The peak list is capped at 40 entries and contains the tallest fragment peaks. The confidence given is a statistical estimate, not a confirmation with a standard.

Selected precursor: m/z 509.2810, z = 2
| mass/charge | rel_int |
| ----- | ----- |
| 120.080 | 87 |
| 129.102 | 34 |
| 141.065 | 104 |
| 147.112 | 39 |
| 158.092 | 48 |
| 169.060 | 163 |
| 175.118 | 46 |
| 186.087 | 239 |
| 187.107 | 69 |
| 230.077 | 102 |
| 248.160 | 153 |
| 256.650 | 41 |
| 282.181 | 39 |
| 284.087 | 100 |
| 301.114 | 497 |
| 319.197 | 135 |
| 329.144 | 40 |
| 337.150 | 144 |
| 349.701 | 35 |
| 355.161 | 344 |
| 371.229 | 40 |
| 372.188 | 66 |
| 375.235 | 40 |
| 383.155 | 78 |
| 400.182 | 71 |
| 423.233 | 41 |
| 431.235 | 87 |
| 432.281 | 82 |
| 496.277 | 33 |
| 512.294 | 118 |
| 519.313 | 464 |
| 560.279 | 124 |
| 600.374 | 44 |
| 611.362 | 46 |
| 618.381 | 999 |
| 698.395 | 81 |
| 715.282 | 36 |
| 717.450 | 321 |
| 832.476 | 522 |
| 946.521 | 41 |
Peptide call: ANDVVSLATK [very high]
Modifications: none
Chemical formula: C43H76N12O16
Monoisotopic mass: 1016.5502 Da
Bonds covered: 9 of 9
Source protein: Dihydrolipoyllysine-residue acetyltransferase component of pyruvate dehydrogenase complex, mitochondrial (DLAT, P10515)
Protein's organism: Homo sapiens
Neutral mass: 1016.547 Da
Fragment ions: 147.112 is y1, 248.160 is y2, 319.197 is y3, 432.281 is y4, 519.313 is y5, 618.381 is y6, 717.450 is y7, 832.476 is y8, 946.521 is y9, 186.087 is b2, 301.114 is b3, 400.182 is b4, 129.102 is y1-H2O, 600.374 is y6-H2O, 169.060 is b2-NH3, 284.087 is b3-NH3, 383.155 is b4-NH3, 158.092 is a2, 372.188 is a4, 187.107 is internal VS, 230.077 is internal ND, 329.144 is internal NDV, 371.229 is internal VSLA

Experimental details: Taxonomy: Homo sapiens. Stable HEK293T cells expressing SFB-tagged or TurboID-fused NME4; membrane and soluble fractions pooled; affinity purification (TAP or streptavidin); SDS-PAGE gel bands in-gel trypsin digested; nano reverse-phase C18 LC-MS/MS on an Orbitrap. Sample details: strain: HEK293T; material: cells; treatment: bait: NME4. Cleavage enzyme: trypsin. The mass spectrometer used was Q Exactive HF, with HCD as the fragmentation method.